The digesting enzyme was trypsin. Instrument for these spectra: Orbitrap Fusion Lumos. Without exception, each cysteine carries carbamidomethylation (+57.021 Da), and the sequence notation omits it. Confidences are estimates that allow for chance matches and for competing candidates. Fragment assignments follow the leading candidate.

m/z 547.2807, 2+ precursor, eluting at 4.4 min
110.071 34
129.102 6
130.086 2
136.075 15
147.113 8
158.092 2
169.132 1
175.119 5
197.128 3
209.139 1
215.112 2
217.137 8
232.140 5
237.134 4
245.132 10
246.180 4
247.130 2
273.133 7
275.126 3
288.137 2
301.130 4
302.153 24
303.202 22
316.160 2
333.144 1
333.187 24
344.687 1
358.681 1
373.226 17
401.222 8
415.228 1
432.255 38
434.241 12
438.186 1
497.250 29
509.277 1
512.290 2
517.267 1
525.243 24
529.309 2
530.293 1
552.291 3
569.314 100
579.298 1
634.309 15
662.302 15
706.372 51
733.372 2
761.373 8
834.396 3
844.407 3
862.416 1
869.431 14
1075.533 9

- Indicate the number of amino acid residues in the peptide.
  A total of 9 residues.

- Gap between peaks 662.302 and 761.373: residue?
  gap=99.071; residue=valine (V); residue mass=99.068

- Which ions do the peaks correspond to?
  y5+ 569.314, y6+ 706.372, y4+ 432.255, imm H 110.071, a4+ 497.250, b4+ 525.243, y3+ 333.187, b5+ 662.302, a5+ 634.309, imm Y 136.075, y7+ 869.431, b6+ 761.373, internal YH-CO 273.133, y2+ 232.140, y1+ 175.119, internal YH 301.130, internal HV 237.134, y5-NH3+ 552.291, internal HH 275.126, a2+ 197.128, b7-H2O+ 844.407, a6+ 733.372, y1-NH3+ 158.092, y3-NH3+ 316.160, internal HH-CO 247.130, y2-NH3+ 215.112, internal HV-CO 209.139, y4-NH3+ 415.228, internal YHH 438.186, b7+ 862.416, y6-H2O++ 344.687

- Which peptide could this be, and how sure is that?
  [-17.0265]-QIYHHVTGR
Match confidence: secure

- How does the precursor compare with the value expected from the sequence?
  By calculation the m/z is 547.2805, which means an error of +0.3 ppm.

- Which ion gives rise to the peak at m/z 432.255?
  m/z 432.255 is assigned as y4+, that is, the last 4 residues (VTGR), charge 1+.

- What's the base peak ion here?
  m/z 569.314 is labelled y5+, which refers to the last 5 residues (HVTGR), charge 1+.